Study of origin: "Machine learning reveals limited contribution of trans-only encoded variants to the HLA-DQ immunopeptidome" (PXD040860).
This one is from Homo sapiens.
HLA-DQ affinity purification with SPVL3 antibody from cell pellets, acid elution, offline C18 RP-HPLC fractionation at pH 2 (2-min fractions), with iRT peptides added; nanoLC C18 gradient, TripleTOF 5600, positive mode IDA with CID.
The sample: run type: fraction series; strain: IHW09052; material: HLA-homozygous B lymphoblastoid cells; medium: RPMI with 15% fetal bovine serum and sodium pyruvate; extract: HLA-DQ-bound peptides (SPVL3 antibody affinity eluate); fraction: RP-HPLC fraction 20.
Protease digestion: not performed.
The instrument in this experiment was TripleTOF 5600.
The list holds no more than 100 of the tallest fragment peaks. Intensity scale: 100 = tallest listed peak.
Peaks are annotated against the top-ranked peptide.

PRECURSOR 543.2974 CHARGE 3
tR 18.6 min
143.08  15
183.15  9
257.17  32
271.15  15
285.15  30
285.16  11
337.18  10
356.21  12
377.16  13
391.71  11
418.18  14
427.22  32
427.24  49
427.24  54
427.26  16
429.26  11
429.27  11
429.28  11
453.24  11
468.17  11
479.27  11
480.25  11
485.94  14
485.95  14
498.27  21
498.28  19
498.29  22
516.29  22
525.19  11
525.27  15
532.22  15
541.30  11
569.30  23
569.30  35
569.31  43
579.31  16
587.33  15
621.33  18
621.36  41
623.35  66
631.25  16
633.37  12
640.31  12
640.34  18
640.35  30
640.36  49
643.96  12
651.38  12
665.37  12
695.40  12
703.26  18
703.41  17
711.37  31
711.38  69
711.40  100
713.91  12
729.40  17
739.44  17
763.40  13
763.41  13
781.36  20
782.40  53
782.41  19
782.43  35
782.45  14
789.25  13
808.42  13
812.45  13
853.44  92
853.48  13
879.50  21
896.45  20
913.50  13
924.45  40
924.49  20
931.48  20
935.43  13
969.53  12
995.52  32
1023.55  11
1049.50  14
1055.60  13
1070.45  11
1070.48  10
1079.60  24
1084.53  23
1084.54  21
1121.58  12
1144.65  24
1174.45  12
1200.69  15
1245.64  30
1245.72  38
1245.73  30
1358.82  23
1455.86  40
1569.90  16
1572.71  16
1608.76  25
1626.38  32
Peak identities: b2 +AA (143.08), b4 +AA (285.16), b6 +AA (427.24), b7 +A (498.27), b8 +A (569.30), b9 +A (640.34), b10 +A (711.38), b11 +A (782.41), b12 +A (853.44), b7-H2O (480.25)
Peptide: AAAAAAAAAAAAWDTLKI
Posterior probability: 0.95
Modifications: none | Monoisotopic mass: 1626.8730 Da | Precursor error: -1.6 ppm | Species: Homo sapiens